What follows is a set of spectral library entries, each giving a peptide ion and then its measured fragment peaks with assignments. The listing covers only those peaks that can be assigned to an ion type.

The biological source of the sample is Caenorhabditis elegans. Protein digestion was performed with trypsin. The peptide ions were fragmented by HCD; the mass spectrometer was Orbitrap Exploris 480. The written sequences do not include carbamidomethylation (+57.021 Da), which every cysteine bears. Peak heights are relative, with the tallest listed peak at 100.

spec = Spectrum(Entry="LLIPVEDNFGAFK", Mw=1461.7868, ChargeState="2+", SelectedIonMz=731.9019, moz=[1123.536, 1026.476, 798.373, 683.345, 562.272, 422.239, 227.174, 199.179, 197.128, 169.133, 147.112, 129.102], h=[100, 16, 12, 10, 51, 8, 90, 52, 17, 34, 8, 6], label=["y10", "y9", "y7", "y6", "y10²⁺", "y4", "b2", "a2", "internal PV", "internal PV-CO", "y1", "y1-H2O"])
Estimated confidence: 99%

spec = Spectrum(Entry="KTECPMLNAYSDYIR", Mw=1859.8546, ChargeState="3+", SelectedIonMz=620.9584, moz=[1045.487, 1001.467, 887.421, 860.384, 816.383, 747.311, 653.324, 519.220, 308.641, 228.133, 175.118, 136.075], h=[22, 24, 31, 24, 70, 38, 100, 26, 27, 14, 23, 77], label=["b9", "y8", "y7", "b7", "y6", "b6", "y5", "b4", "b5²⁺", "internal LN", "y1", "imm. Y"])
Estimated confidence: 99%

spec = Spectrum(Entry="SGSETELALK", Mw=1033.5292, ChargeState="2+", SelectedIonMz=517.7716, moz=[947.505, 890.483, 803.447, 674.402, 573.359, 508.771, 444.313, 436.738, 331.234, 260.197, 232.091, 217.081, 214.082, 147.112, 145.060, 130.086, 129.101], h=[22, 29, 42, 100, 22, 25, 25, 65, 20, 19, 35, 30, 18, 79, 68, 41, 95], label=["y9", "y8", "y7", "y6", "y5", "precursor-H2O²⁺", "y4", "y8-H2O²⁺", "y3", "y2", "b3", "internal SE", "b3-H2O", "y1", "b2", "y1-NH3", "y1-H2O"])
Estimated confidence: 99%

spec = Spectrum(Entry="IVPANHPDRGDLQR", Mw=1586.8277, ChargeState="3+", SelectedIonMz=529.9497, moz=[688.341, 679.833, 679.343, 639.811, 604.299, 547.274, 520.770, 478.747, 459.230, 416.259, 372.709, 213.159, 185.164, 175.119, 169.095], h=[100, 10, 4, 21, 16, 7, 5, 11, 53, 8, 4, 13, 39, 11, 4], label=["y12²⁺", "y12-NH3²⁺", "y12-H2O²⁺", "y11²⁺", "y10²⁺", "y9²⁺", "b10-NH3²⁺", "y8²⁺", "y12³⁺", "y3", "y6²⁺", "b2", "a2", "y1", "internal PA"])
Estimated confidence: 99%